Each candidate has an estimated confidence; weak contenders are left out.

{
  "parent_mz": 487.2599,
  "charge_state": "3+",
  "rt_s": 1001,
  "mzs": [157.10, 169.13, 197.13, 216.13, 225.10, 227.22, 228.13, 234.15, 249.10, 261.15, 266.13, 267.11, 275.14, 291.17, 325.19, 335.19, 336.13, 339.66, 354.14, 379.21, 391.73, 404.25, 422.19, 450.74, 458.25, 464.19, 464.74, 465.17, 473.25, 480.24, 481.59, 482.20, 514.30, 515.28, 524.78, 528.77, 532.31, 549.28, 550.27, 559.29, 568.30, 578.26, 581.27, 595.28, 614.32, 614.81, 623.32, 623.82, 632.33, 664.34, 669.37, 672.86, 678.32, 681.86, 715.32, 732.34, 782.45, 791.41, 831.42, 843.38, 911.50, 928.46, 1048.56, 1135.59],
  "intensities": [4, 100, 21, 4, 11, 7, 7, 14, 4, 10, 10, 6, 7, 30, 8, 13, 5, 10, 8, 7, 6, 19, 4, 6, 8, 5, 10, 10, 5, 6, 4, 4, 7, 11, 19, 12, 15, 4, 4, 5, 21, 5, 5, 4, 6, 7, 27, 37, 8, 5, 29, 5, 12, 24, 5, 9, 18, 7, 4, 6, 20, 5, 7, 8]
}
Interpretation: PVQSHEIHQIGSK, 99%
Modified residues: none
Elemental formula: C63H102N20O20
Monoisotopic mass: 1458.7579 Da
Precursor error: -0.0 ppm
Bond coverage: 11 of 12
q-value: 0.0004
Measured neutral mass: 1458.758 Da
Peptide ends: one end was not made by the enzyme
Stretches of unproven order: S12-K13
Peak labels: a2 (169.13) | b2 (197.13) | y2-18 (216.13) | int. SH (225.10) | int. VQ (228.13) | y2 (234.15) | int. HE-18 (249.10) | int. HQ (266.13) | int. HE (267.11) | b5^2 (275.14) | y3 (291.17) | b3 (325.19) | y6^2 (335.19) | int. SHE-18 (336.13) | b6^2 (339.66) | int. SHE (354.14) | int. IHQ (379.21) | y7^2 (391.73) | y4 (404.25) | b8^2 (464.74) | prec-17^3 (481.59) | int. QSHE (482.20) | y5-18 (514.30) | y5-17 (515.28) | y9^2 (524.78) | b9^2 (528.77) | y5 (532.31) | b5 (549.28) | y10-18^2 (559.29) | y10^2 (568.30) | y11-18^2 (623.32) | y11-17^2 (623.82) | y11^2 (632.33) | y6 (669.37) | y12-18^2 (672.86) | b6 (678.32) | y12^2 (681.86) | y7 (782.45) | b7 (791.41) | y8 (911.50) | b8 (928.46) | y9 (1048.56) | y10 (1135.59)

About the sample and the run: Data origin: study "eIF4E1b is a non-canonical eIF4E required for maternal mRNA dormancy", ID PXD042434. Sample: Danio rerio. Peptides were produced with trypsin as the protease. Fragmentation type: HCD.